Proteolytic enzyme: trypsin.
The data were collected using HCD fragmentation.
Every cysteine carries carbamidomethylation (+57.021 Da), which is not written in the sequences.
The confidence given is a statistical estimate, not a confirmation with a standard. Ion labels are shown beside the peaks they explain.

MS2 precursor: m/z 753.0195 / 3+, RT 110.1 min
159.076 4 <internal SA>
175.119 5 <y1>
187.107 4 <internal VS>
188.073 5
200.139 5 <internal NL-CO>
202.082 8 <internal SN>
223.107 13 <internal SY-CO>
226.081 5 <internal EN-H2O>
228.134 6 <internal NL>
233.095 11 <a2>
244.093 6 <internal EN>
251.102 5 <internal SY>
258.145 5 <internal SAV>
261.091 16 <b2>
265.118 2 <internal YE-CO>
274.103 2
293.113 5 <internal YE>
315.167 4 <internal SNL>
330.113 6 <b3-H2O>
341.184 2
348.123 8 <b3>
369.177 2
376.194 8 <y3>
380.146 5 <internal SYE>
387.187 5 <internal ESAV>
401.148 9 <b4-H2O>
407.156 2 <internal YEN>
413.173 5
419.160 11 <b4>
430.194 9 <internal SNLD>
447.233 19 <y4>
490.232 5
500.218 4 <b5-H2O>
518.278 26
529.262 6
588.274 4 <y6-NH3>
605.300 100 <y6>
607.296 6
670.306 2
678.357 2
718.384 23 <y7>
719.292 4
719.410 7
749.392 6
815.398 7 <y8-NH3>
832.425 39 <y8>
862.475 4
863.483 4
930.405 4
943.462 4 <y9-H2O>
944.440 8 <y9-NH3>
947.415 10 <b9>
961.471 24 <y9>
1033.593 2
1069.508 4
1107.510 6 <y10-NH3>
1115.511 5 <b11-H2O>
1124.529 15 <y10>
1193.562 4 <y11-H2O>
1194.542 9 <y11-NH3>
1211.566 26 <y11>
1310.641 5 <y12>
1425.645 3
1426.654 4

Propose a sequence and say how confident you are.
MESAVSNLDVSYENLSAANSR
Probability correct: 0.99

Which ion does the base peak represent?
m/z 605.300, ion y6, the last 6 residues (SAANSR), charge 1+.

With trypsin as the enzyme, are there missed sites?
No missed sites.

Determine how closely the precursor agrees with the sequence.
Calculated m/z: 753.0182; error: +1.7 ppm.

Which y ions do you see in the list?
y1, y3, y4, y6, y7, y8, y9, y10, y11 and y12.